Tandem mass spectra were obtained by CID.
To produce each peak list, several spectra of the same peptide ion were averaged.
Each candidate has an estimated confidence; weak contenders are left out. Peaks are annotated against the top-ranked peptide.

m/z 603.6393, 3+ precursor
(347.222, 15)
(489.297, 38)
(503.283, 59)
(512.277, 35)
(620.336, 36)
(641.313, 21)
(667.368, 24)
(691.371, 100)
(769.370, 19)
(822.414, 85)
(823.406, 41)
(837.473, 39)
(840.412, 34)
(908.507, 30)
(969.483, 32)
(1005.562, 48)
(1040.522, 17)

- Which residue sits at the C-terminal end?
  Lysine [K].

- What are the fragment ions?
  * 347.22 = y3
* 489.30 = y5
* 620.34 = y6
* 691.37 = y7
* 822.41 = y8
* 969.48 = y9
* 1040.52 = y10
* 512.28 = b5
* 641.31 = b6
* 769.37 = b7
* 840.41 = b8
* 823.41 = y8 M+1

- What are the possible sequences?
    NAINVEQAFMAMAASIK [almost certain, 99%]

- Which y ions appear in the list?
  y3, y5, y6, y7, y8, y9 and y10.

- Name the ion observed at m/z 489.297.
  Assignment for m/z 489.297: y5, i.e. the last 5 residues (AASIK), charge 1+.

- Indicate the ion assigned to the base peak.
  m/z 691.371 is labelled y7, which refers to the last 7 residues (AMAASIK), charge 1+.

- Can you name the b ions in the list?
  b5, b6, b7 and b8.